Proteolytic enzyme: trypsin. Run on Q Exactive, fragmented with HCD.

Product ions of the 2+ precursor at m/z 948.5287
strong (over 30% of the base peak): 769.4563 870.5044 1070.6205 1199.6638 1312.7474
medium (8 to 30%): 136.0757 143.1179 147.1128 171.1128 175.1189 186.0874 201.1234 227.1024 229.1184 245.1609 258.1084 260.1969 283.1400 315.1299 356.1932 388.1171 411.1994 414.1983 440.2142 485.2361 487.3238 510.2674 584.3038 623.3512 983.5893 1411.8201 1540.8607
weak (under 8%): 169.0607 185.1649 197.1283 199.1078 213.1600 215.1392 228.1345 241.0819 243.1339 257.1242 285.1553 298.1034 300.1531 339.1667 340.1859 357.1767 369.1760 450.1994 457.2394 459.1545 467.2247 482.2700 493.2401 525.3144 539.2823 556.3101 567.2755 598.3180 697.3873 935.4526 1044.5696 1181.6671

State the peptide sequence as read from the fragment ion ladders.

The neutral mass of the precursor (m/z 948.5287, 2+) is 1895.043 Da.

The y series is read from the C-terminus and starts from water plus a proton (19.018):
y1 147.1128: +128.0950 = K
y2 260.1969: +113.0841 = L/I
y4 487.3238: +227.1269 = a gap consistent with A + R, or L/I + N, or Q + V
y 769.4563: +282.1325 = an unread stretch
y 870.5044: +101.0481 = T
y 983.5893: +113.0849 = L/I
y 1070.6205: +87.0312 = S
y 1199.6638: +129.0433 = E
y 1312.7474: +113.0836 = L/I
y 1411.8201: +99.0727 = V
y 1540.8607: +129.0406 = E
Step from the final y ion to the whole peptide (MH+): 355.19 = an unread stretch

b series from the N-terminal end, starting value H+ (1.007):
b2 171.1128: +170.1055 = a gap consistent with A + V, or G + L/I
b3 228.1345: +57.0217 = G
b4 356.1932: +128.0587 = Q
b5 485.2361: +129.0429 = E
b6 584.3038: +99.0677 = V
b7 697.3873: +113.0835 = L/I

What the steps support is [gap 170.1055]GQEVLESLT[gap 282.1325][gap 227.1269]LK; they leave the rest open. Each L may be isoleucine.

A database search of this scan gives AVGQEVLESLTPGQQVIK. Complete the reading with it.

- AV: calculated 170.106, observed 170.1055
- PGQ: calculated 282.133, observed 282.1325
- QV: calculated 227.127, observed 227.1269
Total: 1895.036 Da calculated, 1895.043 Da from the precursor.

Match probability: 0.99
Marked peaks: 147.11 y1, 260.20 y2, 487.32 y4, 769.46 y7, 870.50 y8, 983.59 y9, 1070.62 y10, 1199.66 y11, 1312.75 y12, 1411.82 y13, 1540.86 y14, 171.11 b2, 228.13 b3, 356.19 b4, 485.24 b5, 584.30 b6, 697.39 b7, 339.17 b4-NH3, 467.22 b5-H2O, 567.28 b6-NH3, 143.12 a2, 457.24 a5, 556.31 a6, 185.16 internal-VL-CO, 186.09 internal-GQ, 197.13 internal-LT-H2O, 199.11 internal-TP, 201.12 internal-SL, 213.16 internal-VL, 215.14 internal-LT, 229.12 internal-EV, 243.13 internal-LE, 257.12 internal-QQ, 258.11 internal-QE, 283.14 internal-PGQ, 285.16 internal-VGQ, 315.13 internal-GQE, 357.18 internal-QEV, 411.20 internal-PGQQ, 414.20 internal-VGQE, 510.27 internal-PGQQV, 623.35 internal-PGQQVI